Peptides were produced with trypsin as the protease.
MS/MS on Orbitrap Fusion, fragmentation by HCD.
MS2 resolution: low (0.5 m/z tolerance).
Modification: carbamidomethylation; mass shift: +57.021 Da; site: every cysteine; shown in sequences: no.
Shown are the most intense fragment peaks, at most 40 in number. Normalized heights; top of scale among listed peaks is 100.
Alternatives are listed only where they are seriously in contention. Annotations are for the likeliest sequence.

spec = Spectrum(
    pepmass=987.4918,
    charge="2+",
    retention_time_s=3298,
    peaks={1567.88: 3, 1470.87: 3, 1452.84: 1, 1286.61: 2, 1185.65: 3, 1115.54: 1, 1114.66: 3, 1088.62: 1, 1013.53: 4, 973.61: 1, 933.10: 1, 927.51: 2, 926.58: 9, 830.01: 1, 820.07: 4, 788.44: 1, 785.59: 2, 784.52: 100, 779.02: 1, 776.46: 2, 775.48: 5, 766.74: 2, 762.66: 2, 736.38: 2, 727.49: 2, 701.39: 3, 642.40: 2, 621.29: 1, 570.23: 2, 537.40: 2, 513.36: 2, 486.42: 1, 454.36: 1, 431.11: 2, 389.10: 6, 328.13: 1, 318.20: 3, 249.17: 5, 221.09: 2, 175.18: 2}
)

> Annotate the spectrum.
- 175.18: y1 +R
- 513.36: y4 +PIQ
- 701.39: y6 +MG
- 926.58: y9 +PGA
- 1013.53: y10 +S
- 1114.66: y11 +T
- 1185.65: y12 +A
- 1470.87: y15 +PST
- 1567.88: y16 +P
- 784.52: y16²⁺
- 820.07: y17²⁺ +A
- 249.17: b2 +TF
- 775.48: y16-H2O²⁺
- 318.20: b3-H2O
- 389.10: b4-H2O
- 221.09: a2
- 927.51: y9+i
- 1115.54: y11+i

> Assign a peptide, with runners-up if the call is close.
TFSAPPSTATSPGAMGPIQR
Conf.: 99%

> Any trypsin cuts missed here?
No missed sites.

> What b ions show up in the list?
b2.

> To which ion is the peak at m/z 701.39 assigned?
m/z 701.39 is labelled y6, which refers to the last 6 residues (MGPIQR), charge 1+.

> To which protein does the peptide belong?
Tim44-like domain-containing protein (TK0001_3621, A0A2N9ASD9), residues 45 to 64 (other genes whose proteins hold it: 2).